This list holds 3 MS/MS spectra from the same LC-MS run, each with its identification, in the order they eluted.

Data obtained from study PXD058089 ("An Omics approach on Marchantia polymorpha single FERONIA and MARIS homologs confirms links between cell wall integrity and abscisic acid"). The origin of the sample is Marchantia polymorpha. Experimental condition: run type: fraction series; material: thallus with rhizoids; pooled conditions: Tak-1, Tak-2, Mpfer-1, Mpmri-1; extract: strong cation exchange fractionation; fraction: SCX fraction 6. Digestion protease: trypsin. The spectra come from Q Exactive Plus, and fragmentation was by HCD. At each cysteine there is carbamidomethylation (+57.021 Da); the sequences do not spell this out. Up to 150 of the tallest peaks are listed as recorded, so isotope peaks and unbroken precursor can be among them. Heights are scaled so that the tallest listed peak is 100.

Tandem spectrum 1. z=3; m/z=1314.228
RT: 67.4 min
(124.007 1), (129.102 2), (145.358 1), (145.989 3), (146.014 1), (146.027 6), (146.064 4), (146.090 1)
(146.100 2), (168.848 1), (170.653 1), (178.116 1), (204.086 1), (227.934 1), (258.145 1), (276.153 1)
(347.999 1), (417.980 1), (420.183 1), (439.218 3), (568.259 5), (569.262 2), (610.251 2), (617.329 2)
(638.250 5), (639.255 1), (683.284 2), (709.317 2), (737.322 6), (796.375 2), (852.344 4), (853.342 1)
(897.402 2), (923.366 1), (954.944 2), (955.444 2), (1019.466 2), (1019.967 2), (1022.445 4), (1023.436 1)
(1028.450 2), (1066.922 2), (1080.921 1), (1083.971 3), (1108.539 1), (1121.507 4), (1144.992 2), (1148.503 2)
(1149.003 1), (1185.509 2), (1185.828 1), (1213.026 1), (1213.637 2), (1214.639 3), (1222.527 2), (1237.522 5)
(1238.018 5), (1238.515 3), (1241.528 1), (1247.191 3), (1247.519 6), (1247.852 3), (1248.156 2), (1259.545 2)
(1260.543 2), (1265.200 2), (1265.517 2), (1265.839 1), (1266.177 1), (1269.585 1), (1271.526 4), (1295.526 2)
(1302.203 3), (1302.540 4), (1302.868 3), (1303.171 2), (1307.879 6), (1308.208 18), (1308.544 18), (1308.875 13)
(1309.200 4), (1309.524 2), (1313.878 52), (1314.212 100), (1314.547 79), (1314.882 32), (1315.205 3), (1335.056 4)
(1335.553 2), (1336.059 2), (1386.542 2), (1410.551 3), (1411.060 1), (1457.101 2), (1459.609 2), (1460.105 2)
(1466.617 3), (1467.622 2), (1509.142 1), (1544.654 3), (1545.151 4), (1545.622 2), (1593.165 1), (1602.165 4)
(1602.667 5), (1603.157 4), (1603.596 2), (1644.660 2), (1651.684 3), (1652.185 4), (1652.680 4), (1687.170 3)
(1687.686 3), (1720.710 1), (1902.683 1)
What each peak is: y2 at 276.153, y3 at 439.218, y4 at 568.259, y5 at 683.284, y6 at 796.375, y7 at 897.402, y8 at 1028.450, y10 at 1271.526, y11 at 1386.542, y13 at 1644.660, y20++ at 1237.522, y24++ at 1459.609, y25++ at 1509.142, y26++ at 1544.654, y27++ at 1602.165, y28++ at 1651.684, y32+++ at 1247.191, b6 at 638.250, b7 at 737.322, b8 at 852.344, b9 at 923.366, b10 at 1022.445, b11 at 1121.507, b14 at 1466.617, b18++ at 954.944, b19++ at 1019.466, b20++ at 1083.971, b21++ at 1148.503, b22++ at 1213.026, b24++ at 1335.056, y1-H2O at 129.102, y2-H2O at 258.145, y27-H2O++ at 1593.165, a6 at 610.251, a7 at 709.317, precursor-H2O+++ at 1307.879, precursor-NH3+++ at 1308.208, precursor+++ at 1313.878, y4 iso1 at 569.262, b6 iso1 at 639.255, b8 iso1 at 853.342, b18++ iso1 at 955.444, b19++ iso1 at 1019.967, b21++ iso1 at 1149.003, y20++ iso1 at 1238.018, y20++ iso2 at 1238.515, y32+++ iso1 at 1247.519, y32+++ iso2 at 1247.852, precursor-NH3+++ iso1 at 1308.544, precursor-NH3+++ iso2 at 1308.875, precursor-NH3+++ iso3 at 1309.200, precursor+++ iso1 at 1314.212, precursor+++ iso2 at 1314.547, precursor+++ iso3 at 1314.882, b24++ iso1 at 1335.553, b24++ iso2 at 1336.059, y24++ iso1 at 1460.105, b14 iso1 at 1467.622, y26++ iso1 at 1545.151, y27++ iso1 at 1602.667, y27++ iso2 at 1603.157, y28++ iso1 at 1652.185, y28++ iso2 at 1652.680
Plausible peptides: {"AEGENHVDAVVTEDGEKKEEEEEDNEMTLDEYEK picked at isotope +1": "almost certain"}
Calculated monoisotopic mass: 3938.6647 Da
Matched intensity: 83%
Order not shown by the fragments: A1-E2, G3-H6, T12-D14, G15-K18, N25-E26, E33-K34

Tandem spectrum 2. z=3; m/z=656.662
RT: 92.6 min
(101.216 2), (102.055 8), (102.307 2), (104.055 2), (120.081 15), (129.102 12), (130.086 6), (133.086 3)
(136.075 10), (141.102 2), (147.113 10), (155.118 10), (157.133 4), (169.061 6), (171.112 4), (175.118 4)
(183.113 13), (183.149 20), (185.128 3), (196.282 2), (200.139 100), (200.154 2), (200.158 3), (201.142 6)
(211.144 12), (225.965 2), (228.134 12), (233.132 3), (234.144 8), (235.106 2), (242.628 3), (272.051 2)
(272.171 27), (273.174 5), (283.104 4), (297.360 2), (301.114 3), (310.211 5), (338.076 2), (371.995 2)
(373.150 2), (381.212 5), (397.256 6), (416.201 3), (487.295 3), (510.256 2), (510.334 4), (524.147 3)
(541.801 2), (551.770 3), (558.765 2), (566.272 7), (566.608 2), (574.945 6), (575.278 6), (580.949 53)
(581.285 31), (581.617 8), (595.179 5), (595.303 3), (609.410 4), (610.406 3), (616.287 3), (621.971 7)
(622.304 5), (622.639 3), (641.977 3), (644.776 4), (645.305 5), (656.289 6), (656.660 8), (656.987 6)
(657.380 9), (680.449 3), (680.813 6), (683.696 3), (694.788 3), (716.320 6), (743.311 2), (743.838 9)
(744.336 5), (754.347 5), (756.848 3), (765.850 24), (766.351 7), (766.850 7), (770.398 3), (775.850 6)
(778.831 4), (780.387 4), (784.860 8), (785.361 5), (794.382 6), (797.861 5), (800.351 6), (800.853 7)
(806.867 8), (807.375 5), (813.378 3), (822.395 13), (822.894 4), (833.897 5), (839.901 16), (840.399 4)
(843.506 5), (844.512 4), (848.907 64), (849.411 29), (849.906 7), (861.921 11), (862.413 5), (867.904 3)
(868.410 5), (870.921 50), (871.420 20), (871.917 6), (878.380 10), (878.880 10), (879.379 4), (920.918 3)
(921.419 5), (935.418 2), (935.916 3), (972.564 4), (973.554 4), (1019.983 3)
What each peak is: y1 at 147.113, y2 at 234.144, y3 at 381.212, y4 at 510.256, y12++ at 716.320, y13++ at 765.850, y14++ at 822.395, y15++ at 870.921, y15+++ at 580.949, b2 at 228.134, y1-H2O at 129.102, y1-NH3 at 130.086, y13-H2O++ at 756.848, y15-H2O++ at 861.921, a2 at 200.139, precursor+++ at 656.660, internal-PIV at 310.211, imm(E) at 102.055, imm(F) at 120.081, a2 iso1 at 201.142, y15+++ iso1 at 581.285, y15+++ iso2 at 581.617, y13++ iso1 at 766.351, y13++ iso2 at 766.850, y14++ iso1 at 822.894, y15++ iso1 at 871.420, y15++ iso2 at 871.917
Plausible peptides: {"NLPIVVTPSQLEEEFSK and a potassium ion in place of a proton (+37.956 Da), position not fixed by the fragments": "highly likely"}
Organism: Marchantia polymorpha

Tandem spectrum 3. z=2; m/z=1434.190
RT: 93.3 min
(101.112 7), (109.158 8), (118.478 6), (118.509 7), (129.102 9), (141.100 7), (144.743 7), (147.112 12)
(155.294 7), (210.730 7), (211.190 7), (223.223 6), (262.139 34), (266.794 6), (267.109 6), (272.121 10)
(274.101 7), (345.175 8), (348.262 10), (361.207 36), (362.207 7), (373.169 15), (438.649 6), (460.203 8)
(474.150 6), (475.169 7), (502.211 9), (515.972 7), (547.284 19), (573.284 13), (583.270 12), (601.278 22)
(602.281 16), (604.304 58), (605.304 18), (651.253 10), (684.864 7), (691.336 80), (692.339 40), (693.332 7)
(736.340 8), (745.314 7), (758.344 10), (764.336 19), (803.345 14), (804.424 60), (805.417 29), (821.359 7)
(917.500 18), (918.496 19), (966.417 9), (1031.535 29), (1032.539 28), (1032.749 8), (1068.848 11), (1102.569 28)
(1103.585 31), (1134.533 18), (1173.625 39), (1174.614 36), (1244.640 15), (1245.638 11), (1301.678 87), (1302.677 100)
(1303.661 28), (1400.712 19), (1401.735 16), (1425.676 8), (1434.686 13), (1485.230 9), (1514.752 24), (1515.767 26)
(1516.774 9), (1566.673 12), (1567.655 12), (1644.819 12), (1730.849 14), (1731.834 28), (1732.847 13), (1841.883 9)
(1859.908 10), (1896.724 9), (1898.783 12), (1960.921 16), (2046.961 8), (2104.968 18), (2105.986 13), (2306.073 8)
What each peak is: y1 at 147.112, y2 at 262.139, y3 at 361.207, y4 at 547.284, y5 at 604.304, y6 at 691.336, y7 at 804.424, y8 at 917.500, y9 at 1031.535, y10 at 1102.569, y11 at 1173.625, y12 at 1244.640, y13 at 1301.678, y17 at 1730.849, y20 at 2046.961, b5 at 502.211, b6 at 601.278, b7 at 764.336, b8 at 821.359, b15 at 1566.673, y1-H2O at 129.102, y18-NH3 at 1841.883, b6-H2O at 583.270, b8-H2O at 803.345, a6 at 573.284, precursor-NH3++ at 1425.676, internal-N[Deamidated]GV at 272.121, internal-TN[Deamidated]G at 274.101, internal-TN[Deamidated]GV at 373.169, y3 iso1 at 362.207, b6 iso1 at 602.281, y5 iso1 at 605.304, y6 iso1 at 692.339, y8 iso1 at 918.496, y9 iso1 at 1032.539, y12 iso1 at 1245.638, y13 iso1 at 1302.677
Plausible peptides: {"LDTN[Deamidated]GVYGSTQSENVGAAANILSGWVDK": "highly likely", "LDTNGVYGSTQSEN[Deamidated]VGAAANILSGWVDK": "less likely"}
Calculated monoisotopic mass: 2866.3621 Da
Matched intensity: 60%
Order not shown by the fragments: L1-G5, S9-Q11, S12-V15